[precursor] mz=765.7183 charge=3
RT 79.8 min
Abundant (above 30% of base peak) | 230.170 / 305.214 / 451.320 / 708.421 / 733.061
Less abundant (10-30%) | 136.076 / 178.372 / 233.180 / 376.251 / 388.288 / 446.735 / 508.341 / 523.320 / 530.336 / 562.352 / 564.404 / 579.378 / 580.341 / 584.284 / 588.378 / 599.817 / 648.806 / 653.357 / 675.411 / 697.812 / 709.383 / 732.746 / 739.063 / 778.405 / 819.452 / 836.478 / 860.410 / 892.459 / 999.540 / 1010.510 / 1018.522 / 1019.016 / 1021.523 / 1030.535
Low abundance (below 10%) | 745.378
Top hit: [TMTpro]-RS[Phospho]WGPAQEYQEQK[TMTpro] - very strong, 99%
Elemental formula: C86[13C]14H154N23[15N]4O32P; Theoretical neutral mass: 2294.1342 Da; Error: -0.5 ppm; Matched intensity: 45%; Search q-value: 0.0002; From protein: F-actin-uncapping protein LRRC16A (Carmil1, Q6EDY6); Residues: 1334-1346; Observed mass: 2294.133 Da; Stretches of unproven order: R1-Q7
What each peak is: 136.076 imm Y | 305.214 cleaved tag | 451.320 y1 | 530.336 b2-H3PO4 | 562.352 y2-NH3 | 579.378 y2 | 584.284 b7++ | 599.817 b8-H3PO4++ | 648.806 b8++ | 708.421 y3 | 733.061 parent-H3PO4+++ | 745.378 b10-H3PO4++ | 819.452 y4-NH3 | 836.478 y4 | 999.540 y5

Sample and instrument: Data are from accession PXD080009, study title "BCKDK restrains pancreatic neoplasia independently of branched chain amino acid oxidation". Organism(s): Mus musculus. Sample details: material: pancreas tissue; extract: phosphopeptide enrichment (Fe-NTA). Proteolysis: trypsin. These are HCD spectra acquired on Orbitrap Fusion Lumos.